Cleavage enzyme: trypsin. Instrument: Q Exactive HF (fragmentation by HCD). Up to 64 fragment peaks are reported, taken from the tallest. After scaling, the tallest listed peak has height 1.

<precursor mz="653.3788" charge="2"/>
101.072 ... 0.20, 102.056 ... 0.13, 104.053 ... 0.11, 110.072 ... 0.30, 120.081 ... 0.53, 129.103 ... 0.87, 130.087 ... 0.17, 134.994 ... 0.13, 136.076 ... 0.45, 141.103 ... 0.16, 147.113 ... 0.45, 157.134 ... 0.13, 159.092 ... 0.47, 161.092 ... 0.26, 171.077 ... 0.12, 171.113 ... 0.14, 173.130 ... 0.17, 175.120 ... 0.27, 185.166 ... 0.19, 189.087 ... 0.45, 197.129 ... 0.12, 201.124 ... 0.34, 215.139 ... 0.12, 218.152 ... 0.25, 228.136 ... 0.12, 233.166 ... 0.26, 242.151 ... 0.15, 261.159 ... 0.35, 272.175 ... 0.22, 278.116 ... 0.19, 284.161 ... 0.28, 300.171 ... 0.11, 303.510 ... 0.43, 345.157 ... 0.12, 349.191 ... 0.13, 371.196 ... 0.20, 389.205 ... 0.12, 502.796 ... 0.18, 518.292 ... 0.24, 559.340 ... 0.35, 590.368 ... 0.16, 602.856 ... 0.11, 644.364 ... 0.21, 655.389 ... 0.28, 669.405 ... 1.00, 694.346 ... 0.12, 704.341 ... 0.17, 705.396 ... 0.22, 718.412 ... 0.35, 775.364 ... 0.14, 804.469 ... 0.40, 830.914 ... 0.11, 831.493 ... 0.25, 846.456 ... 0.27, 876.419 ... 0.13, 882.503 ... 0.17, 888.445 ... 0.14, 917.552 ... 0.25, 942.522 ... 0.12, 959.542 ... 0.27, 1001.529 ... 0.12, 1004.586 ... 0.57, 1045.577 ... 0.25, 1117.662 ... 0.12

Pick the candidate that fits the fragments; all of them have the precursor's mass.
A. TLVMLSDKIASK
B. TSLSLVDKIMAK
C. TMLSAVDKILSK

TSLSLVDKIMAK, labeled B.

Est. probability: 0.99
Annotated peaks:
y(1)-H2O 129.103
y(9) 1004.586
b(2) 189.087
y(1) 147.113
y(7) 804.469
y(10)(2+) 559.340
y(2)-NH3 201.124
b(3)-H2O 284.161
a(2) 161.092
y(2) 218.152
y(8) 917.552
y(6) 705.396
precursor-H2O(2+) 644.364
b(4)-H2O 371.196
y(9)(2+) 502.796
y(1)-NH3 130.087
y(5) 590.368
y(3) 349.191
b(4) 389.205
y(10) 1117.662
b(2)-H2O 171.077
y(11)(2+) 602.856
Imm-M 104.053